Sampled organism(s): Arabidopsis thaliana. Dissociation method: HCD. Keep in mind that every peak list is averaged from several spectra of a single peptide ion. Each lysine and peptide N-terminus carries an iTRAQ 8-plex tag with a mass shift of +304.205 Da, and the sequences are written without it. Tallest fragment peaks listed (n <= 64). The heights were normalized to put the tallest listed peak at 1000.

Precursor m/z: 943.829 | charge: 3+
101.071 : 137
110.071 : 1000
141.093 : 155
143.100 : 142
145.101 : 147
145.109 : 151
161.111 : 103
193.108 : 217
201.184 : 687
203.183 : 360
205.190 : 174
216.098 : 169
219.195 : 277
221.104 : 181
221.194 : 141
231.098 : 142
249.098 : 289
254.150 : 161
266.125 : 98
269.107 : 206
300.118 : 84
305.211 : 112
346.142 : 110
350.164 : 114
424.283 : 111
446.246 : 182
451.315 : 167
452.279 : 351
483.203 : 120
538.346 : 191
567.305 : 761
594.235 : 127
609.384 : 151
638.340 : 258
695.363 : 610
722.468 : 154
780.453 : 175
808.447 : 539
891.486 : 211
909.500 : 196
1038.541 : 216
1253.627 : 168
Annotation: 451.315 [y1] | 538.346 [y2] | 609.384 [y3] | 722.468 [y4] | 452.279 [b1] | 567.305 [b2] | 638.340 [b3] | 695.363 [b4] | 808.447 [b5] | 909.500 [b6] | 1038.541 [b7] | 1253.627 [b9] | 891.486 [b6-H2O] | 424.283 [a1] | 780.453 [a5] | 216.098 [internal-SQ] | 231.098 [internal-TE] | 266.125 [internal-QH] | 269.107 [internal-HM] | 346.142 [internal-MVD] | 483.203 [internal-HMVD] | 101.071 [imm. Q] | 110.071 [imm. H] | 305.211 [whole tag]
Call: FDAGLTESQMIQHMVDLASK [confident]
Modifications: only the fixed ones; Theoretical neutral mass: 2828.4662 Da; Source protein: Glycine dehydrogenase (decarboxylating) 1, mitochondrial (GLDP1, Q94B78); Residues: 125-144; Species: Arabidopsis thaliana; Residues the ladder does not order: S8-Q9, M10-D16